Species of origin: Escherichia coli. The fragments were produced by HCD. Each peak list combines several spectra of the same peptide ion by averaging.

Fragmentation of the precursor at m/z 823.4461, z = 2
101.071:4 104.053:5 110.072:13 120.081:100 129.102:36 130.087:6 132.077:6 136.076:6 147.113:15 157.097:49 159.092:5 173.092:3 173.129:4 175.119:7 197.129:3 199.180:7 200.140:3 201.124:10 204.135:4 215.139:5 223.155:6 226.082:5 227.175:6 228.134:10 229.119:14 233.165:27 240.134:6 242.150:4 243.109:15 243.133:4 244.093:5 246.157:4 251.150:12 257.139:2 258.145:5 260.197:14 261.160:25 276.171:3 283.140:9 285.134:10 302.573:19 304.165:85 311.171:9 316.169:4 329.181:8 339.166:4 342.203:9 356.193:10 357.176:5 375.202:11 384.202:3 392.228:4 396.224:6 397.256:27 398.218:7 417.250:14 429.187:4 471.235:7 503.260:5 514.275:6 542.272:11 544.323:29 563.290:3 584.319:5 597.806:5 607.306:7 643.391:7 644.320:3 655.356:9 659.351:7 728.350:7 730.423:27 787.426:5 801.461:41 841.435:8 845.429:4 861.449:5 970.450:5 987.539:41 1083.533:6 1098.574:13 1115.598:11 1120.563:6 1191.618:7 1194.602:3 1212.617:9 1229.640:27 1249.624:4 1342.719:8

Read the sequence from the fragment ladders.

Precursor at m/z 823.4461 and 2+, hence neutral mass 1644.878 Da.

With water plus a proton (19.018) as the starting point, the y ladder from the C-terminus reads:
y1 147.113: +128.095 = K
y2 260.197: +113.084 = L/I
y3 397.256: +137.059 = H
y4 544.323: +147.067 = F
y5 643.391: +99.068 = V
y6 730.423: +87.032 = S
y7 801.461: +71.038 = A
y8 987.539: +186.078 = W
y9 1115.598: +128.059 = Q
y10 1229.640: +114.042 = N
y11 1342.719: +113.079 = L/I
Spacing between the final y ion and MH+: 303.17 = a gap, perhaps F + R

We read the b series from the N-terminus, starting from a proton (1.007):
b? 157.097: +156.090 = a gap, perhaps R, or G + V
b? 304.165: +147.068 = F
b? 417.250: +113.085 = L/I
b? 659.351: +242.101 = a gap, perhaps N + Q
b? 845.429: +186.078 = W
b? 1249.624: +404.195 = unidentified residues
Subtract the last b ion from the whole peptide (MH+, less water): 378.25 = unidentified residues

Combined: <156.090>FLNQWASVFHLK. These steps give only the mass of each gap. L is written for L/I.

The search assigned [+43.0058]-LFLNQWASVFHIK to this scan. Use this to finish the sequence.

156.090 Da is [+43.0058]-L, whose residues add up to 156.090.
Peptide mass: 1644.878 Da (calculated).

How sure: 0.99
Fragment matches:
147.113 y1
260.197 y2
397.256 y3
544.323 y4
643.391 y5
730.423 y6
801.461 y7
987.539 y8
1115.598 y9
1229.640 y10
1342.719 y11
157.097 b1
304.165 b2
417.250 b3
659.351 b5
845.429 b6
1249.624 b10
130.087 y1-NH3
392.228 y7-H2O++
1098.574 y9-NH3
1212.617 y10-NH3
129.102 a1
276.171 a2
200.140 int(LN-CO)
223.155 int(HI-CO)
228.134 int(LN)
233.165 int(FL-CO)
240.134 int(ASV-H2O)
243.109 int(NQ)
251.150 int(HI)
257.139 int(FH-CO)
258.145 int(ASV)
261.160 int(FL)
285.134 int(FH)
356.193 int(LNQ)
375.202 int(FLN)
384.202 int(VFH)
398.218 int(FHI)
429.187 int(NQW)
471.235 int(SVFH)
503.260 int(FLNQ)
542.272 int(LNQW)
101.071 imm Q
110.072 imm H
120.081 imm F
159.092 imm W